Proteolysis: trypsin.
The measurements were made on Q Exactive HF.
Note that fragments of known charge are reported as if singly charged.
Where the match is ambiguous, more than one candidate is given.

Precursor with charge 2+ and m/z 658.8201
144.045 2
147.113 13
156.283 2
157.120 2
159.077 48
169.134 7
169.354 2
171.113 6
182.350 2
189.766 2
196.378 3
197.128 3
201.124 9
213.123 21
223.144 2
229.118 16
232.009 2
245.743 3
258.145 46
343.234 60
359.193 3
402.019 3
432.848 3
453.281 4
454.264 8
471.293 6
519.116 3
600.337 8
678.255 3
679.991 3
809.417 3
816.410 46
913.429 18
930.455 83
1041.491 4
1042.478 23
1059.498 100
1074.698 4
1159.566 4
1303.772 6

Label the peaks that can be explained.
147.11 y1, 343.23 y3, 471.29 y4, 600.34 y5, 816.41 y7, 930.46 y8, 1059.50 y9, 159.08 b2, 258.15 b3, 453.28 y4-H2O, 454.26 y4-NH3, 913.43 y8-NH3, 1041.49 y9-H2O, 1042.48 y9-NH3, 169.13 int PV-CO, 171.11 int AV, 197.13 int PV, 201.12 int VE-CO, 229.12 int VE

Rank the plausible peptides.
SAVENSEEQPVK
Certainty: secure

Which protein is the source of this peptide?
PX domain-containing protein kinase-like protein (Pxk, Q8BX57), residues 470 to 481.

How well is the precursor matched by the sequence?
By calculation the m/z is 658.8201, which means an error of +0.1 ppm.